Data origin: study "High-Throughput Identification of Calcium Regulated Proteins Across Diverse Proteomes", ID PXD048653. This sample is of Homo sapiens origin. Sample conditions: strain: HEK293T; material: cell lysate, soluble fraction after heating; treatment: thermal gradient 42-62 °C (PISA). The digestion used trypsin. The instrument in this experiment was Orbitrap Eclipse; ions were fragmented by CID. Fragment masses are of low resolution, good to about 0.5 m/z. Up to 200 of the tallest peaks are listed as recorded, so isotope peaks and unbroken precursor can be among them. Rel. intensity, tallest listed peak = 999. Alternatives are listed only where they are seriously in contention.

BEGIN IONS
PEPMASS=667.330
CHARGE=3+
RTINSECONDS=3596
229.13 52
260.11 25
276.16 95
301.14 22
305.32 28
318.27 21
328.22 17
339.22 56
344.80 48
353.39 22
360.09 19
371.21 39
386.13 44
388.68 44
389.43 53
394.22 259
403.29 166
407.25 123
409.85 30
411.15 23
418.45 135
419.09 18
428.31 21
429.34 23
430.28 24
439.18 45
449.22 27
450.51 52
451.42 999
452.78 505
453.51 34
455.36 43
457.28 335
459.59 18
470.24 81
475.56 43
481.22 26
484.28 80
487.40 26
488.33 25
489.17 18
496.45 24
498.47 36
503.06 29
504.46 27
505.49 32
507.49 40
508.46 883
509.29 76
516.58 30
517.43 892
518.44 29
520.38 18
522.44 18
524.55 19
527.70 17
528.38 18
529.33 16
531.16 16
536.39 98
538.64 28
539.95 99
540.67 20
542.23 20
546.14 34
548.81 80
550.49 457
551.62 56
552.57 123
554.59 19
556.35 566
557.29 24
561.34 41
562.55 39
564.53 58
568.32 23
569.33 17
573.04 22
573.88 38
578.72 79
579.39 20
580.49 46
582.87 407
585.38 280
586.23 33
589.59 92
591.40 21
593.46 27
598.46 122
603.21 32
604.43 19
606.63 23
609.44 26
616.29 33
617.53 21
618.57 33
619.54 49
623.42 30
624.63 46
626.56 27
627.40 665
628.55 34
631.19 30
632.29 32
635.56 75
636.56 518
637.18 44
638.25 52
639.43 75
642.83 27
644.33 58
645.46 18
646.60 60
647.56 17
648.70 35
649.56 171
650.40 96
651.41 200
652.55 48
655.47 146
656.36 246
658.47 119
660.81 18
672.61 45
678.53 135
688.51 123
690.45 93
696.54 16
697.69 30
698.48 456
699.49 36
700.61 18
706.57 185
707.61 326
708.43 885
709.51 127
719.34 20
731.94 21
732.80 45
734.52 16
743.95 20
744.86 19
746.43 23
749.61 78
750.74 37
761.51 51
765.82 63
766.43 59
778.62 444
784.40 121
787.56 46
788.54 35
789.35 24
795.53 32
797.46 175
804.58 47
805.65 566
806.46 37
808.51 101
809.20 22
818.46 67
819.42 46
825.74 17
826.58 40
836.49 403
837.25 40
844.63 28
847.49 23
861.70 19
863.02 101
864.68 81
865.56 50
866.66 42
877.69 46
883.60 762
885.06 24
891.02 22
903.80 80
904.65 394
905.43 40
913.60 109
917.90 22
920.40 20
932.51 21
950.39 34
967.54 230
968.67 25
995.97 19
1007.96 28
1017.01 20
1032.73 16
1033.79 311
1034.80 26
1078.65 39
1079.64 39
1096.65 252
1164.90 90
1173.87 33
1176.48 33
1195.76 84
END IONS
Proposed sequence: [+304.2071]-ISGGSVVEMQGDEMTR, probability 0.99
Chemical formula: C75[13C]7H139N21[15N]2O30S2
Monoisotopic mass: 1998.9675 Da
Intensity explained: 37%
Backbone bonds with an ion: 14 of 15
Protein: Isocitrate dehydrogenase [NADP] cytoplasmic (IDH1, O75874)
Measured neutral mass: 1998.968 Da
Ions assigned: b8^2 517.43, y6 708.43, b8-H2O^2 508.46, b6 805.65, b9^2 582.87, y7 836.49, b7 904.65, b8 1033.79, y9 1096.65, y8 967.54, y5 651.41, b5 706.57, b13^2 797.46, b1 418.45, a5 678.53, y6 iso1 709.51, b5-H2O 688.51, y3 407.25, y10^2 598.46, b15^2 913.60, b14^2 863.02, y9-H2O^2 539.95, y4 536.39, y2 276.16, y6-H2O 690.45, y10-H2O^2 589.59, y10 1195.76, b4 619.54, y5 iso1 652.55, b6 iso1 806.46, b2 505.49, b8 iso1 1034.80, y8 iso1 968.67